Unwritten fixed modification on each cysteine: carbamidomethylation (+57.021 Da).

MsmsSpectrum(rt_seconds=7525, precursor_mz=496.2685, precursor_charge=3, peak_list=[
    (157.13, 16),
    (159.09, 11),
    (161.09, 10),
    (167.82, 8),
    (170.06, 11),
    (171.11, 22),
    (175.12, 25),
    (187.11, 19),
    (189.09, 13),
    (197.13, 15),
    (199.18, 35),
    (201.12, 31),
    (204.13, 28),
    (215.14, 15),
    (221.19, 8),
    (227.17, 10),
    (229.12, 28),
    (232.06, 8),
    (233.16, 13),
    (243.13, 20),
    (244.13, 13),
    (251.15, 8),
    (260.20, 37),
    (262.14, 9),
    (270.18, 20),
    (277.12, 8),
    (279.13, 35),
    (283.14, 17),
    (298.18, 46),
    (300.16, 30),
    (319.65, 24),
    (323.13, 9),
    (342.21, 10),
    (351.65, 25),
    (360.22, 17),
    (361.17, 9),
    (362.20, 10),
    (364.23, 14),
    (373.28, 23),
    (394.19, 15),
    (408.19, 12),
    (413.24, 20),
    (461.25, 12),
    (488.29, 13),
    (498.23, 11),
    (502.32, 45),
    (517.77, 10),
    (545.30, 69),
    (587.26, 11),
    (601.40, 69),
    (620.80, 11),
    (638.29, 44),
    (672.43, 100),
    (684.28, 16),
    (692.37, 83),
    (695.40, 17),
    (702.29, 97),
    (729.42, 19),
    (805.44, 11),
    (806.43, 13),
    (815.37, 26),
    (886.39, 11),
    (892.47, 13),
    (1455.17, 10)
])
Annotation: 260.20 (y2 +LK); 373.28 (y3 +I); 502.32 (y4 +E); 601.40 (y5 +V); 672.43 (y6 +A); 361.17 (b3 +GM(ox)R); 587.26 (b5 +PE); 702.29 (b6 +D); 351.65 (b6++); 815.37 (b7 +I); 408.19 (b7++); 638.29 (b6-CH4SO); 684.28 (b6-H2O); 300.16 (internal DIA); 413.24 (internal IAVE); 498.23 (internal RPED)
Proposed peptide: GM(ox)RPEDIAVEILK (confidence 99%)
Mods: oxidation on M2; Molecular formula: C64H111N17O21S; Mass error: -1.6 ppm; Matched intensity: 39%; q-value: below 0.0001; Protein's organism: Aquifex aeolicus; Neutral mass: 1485.784 Da; Order taken from the database: G1-R3, P4-E5, L12-K13

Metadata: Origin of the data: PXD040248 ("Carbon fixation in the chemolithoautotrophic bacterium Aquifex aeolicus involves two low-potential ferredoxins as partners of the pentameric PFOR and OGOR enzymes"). Source species: Aquifex aeolicus. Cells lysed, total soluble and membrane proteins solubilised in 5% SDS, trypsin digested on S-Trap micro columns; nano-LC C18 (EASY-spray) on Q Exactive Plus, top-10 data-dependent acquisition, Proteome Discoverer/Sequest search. The sample: strain: VF5; material: cells; medium: SME mineral medium with thiosulfate under H2/CO2; time: late exponential phase; extract: total protein extract (5% SDS), S-Trap digestion. enzyme=trypsin. The fragmentation method was HCD.